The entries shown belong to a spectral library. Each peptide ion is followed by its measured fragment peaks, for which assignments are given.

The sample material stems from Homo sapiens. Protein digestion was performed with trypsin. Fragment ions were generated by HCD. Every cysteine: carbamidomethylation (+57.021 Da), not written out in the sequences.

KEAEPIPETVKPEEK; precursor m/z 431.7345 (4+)
(110.072,14)
(120.081,11)
(129.103,79) <y1-18>
(130.086,18) <y1-17>
(147.113,28) <y1>
(171.150,30)
(173.129,16)
(175.119,12)
(181.134,15)
(183.150,23)
(199.108,62) <EP-28 internal>
(199.145,9)
(208.954,17)
(210.951,15)
(227.103,68) <EP internal>
(240.134,19) <b2-18>
(258.145,35) <b2>
(276.156,35) <y2>
(310.140,10) <PET-18 internal>
(319.111,9)
(328.150,17) <PET internal>
(329.182,10) <b3>
(355.198,20) <KPE internal>
(356.146,12) <PEE internal>
(361.027,19)
(387.183,11) <y3-18>
(440.215,25) <b4-18>
(458.225,91) <b4>
(502.252,73) <y4>
(527.286,11) <a5>
(555.276,100) <b5>
(630.344,24) <y5>
(640.367,9) <a6>
(664.310,36)
(668.361,12) <b6>
(729.420,9) <y6>
(763.386,9)
(781.410,9)
(830.466,35) <y7>
(959.509,19) <y8>
Posterior probability: 99%

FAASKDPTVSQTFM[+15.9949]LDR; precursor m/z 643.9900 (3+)
(110.072,5)
(120.081,100) <immonium F>
(129.103,32)
(136.076,9)
(143.118,13)
(147.113,10)
(175.119,44) <y1>
(191.118,43) <a2>
(216.098,10) <SQ internal>
(216.135,10) <SK internal>
(219.113,45) <b2>
(227.176,5)
(263.071,5)
(276.156,5)
(290.147,16) <b3>
(315.042,12)
(397.257,11)
(402.195,17)
(403.235,9) <y3>
(423.105,9)
(471.993,9)
(486.269,10) <y4-64>
(550.266,19) <y4>
(620.309,14) <b6>
(633.338,13) <y5-64>
(638.403,13)
(697.336,26) <y5>
(704.317,13)
(734.386,26) <y6-64>
(751.487,10)
(798.382,30) <y6>
(800.391,19) <b8-18>
(818.412,12) <b8>
(872.399,22)
(917.478,11) <b9>
(926.451,9) <y7>
(943.438,8)
(949.478,19) <y8-64>
(1013.473,24) <y8>
(1310.650,10) <y11>
Posterior probability: 90%